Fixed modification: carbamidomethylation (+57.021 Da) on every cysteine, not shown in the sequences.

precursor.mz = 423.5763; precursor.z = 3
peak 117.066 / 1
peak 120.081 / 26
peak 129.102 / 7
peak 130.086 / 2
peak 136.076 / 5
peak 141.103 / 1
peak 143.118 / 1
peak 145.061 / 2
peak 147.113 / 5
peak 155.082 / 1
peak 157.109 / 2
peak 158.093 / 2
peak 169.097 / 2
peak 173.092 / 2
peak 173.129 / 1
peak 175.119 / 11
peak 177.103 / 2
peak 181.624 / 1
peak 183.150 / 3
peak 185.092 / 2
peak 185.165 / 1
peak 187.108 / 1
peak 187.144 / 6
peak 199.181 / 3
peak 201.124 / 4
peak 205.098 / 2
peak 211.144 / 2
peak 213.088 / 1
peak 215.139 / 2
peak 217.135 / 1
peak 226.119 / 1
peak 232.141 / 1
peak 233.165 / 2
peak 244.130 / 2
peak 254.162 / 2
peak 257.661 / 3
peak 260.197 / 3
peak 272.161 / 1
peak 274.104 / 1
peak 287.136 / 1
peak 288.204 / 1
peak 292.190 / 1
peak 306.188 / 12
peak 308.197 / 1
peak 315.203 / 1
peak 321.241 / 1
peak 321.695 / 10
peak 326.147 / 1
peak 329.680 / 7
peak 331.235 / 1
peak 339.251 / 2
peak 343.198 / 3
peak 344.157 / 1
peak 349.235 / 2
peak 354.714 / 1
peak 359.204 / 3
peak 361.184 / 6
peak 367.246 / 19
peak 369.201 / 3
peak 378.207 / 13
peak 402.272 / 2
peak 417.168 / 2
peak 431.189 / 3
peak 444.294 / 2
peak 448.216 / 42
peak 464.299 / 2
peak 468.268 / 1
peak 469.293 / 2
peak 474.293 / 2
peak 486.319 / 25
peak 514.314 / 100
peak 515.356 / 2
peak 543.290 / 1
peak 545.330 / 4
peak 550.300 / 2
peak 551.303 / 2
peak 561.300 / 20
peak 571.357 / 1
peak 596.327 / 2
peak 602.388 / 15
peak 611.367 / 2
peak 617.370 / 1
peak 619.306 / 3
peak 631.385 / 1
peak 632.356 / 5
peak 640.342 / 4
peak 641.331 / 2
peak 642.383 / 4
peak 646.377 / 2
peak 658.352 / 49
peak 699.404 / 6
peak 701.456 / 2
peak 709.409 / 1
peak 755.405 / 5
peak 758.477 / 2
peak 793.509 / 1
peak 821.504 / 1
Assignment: RPIFPPLSGER
Probability: 0.99
Modifications: none
Theoretical neutral mass: 1267.7037 Da
Explained intensity: 72%
Bond coverage: 8 of 10
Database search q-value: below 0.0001
Order taken from the database: R1-P2, G9-E10
Peak assignments: 117.066 is internal-SG-CO | 120.081 is imm. F | 145.061 is internal-SG | 157.109 is y(1)-H2O | 158.093 is y(1)-NH3 | 173.129 is internal-LS-CO | 175.119 is y(1) | 183.150 is internal-PI-CO | 201.124 is internal-LS | 211.144 is internal-PI | 254.162 is b(2) | 257.661 is b(4)^2 | 274.104 is internal-SGE | 287.136 is y(2)-NH3 | 306.188 is b(5)^2 | 308.197 is internal-PPL | 329.680 is y(6)^2 | 339.251 is a(3) | 344.157 is y(3)-NH3 | 349.235 is b(3)-H2O | 354.714 is b(6)^2 | 361.184 is y(3) | 367.246 is b(3) | 369.201 is y(7)-H2O^2 | 378.207 is y(7)^2 | 431.189 is y(4)-NH3 | 448.216 is y(4) | 486.319 is a(4) | 514.314 is b(4) | 543.290 is y(5)-H2O | 561.300 is y(5) | 611.367 is b(5) | 640.342 is y(6)-H2O | 641.331 is y(6)-NH3 | 658.352 is y(6) | 755.405 is y(7) | 793.509 is a(7) | 821.504 is b(7)

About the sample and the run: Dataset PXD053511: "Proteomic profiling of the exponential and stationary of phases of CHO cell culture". The sample material stems from Cricetulus griseus. Proteins were digested with trypsin. The fragmentation method was HCD, and the measurements were made on Orbitrap Eclipse.